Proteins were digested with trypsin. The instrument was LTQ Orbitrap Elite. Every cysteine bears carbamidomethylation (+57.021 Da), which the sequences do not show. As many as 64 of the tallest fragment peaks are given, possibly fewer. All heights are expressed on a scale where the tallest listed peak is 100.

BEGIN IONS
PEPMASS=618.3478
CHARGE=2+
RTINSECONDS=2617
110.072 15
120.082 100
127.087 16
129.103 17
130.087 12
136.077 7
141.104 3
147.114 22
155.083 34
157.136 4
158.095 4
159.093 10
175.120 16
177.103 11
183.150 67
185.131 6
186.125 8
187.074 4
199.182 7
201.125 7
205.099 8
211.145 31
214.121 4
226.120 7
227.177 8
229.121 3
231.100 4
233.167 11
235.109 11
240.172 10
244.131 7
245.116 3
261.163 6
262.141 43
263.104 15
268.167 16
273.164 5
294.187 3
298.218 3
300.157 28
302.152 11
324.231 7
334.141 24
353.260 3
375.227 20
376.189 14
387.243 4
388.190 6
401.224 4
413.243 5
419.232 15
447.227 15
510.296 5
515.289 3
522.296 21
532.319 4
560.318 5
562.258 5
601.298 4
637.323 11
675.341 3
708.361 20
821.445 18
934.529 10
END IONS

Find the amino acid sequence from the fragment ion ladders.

The precursor, m/z 618.3478 with charge state 2+, has neutral mass 1234.681 Da.

The y ions, taken from the C-terminus, build up from water plus a proton (19.018):
y1 147.114: +128.096 = K
y2 262.141: +115.027 = D
y3 375.227: +113.086 = L/I
y4 522.296: +147.069 = F
y5 637.323: +115.027 = D
y6 708.361: +71.038 = A
y7 821.445: +113.084 = L/I
y8 934.529: +113.084 = L/I
Interval from the last y ion to the full peptide (MH+): 301.16 = a gap that this step does not resolve

b ions in order from the N-terminus, measured from a proton (1.007):
b2 205.099: +204.092 = a mass that would fit F + G
b3 302.152: +97.053 = P

Putting the steps together: [gap 204.092]PLLADFLDK. This is not a full sequence. L is written for L/I.

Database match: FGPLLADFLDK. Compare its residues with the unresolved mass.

The gap of 204.092 is FG, calculated 204.090.
The whole peptide comes to 1234.660 Da, against 1234.681 measured.

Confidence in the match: near certain
Ions assigned: {"imm F": 120.082, "y1-H2O": 129.103, "y1-NH3": 130.087, "y1": 147.114, "a2": 177.103, "b2": 205.099, "y2-H2O": 244.131, "y2-NH3": 245.116, "y2": 262.141, "GPL internal": 268.167, "LAD internal": 300.157, "b3": 302.152, "PLL internal": 324.231, "ADF internal": 334.141, "y3": 375.227, "DFL internal": 376.189, "LLAD internal": 413.243, "LADF internal": 447.227, "PLLAD internal": 510.296, "y4": 522.296, "y5": 637.323, "y6": 708.361, "y7": 821.445, "y8": 934.529}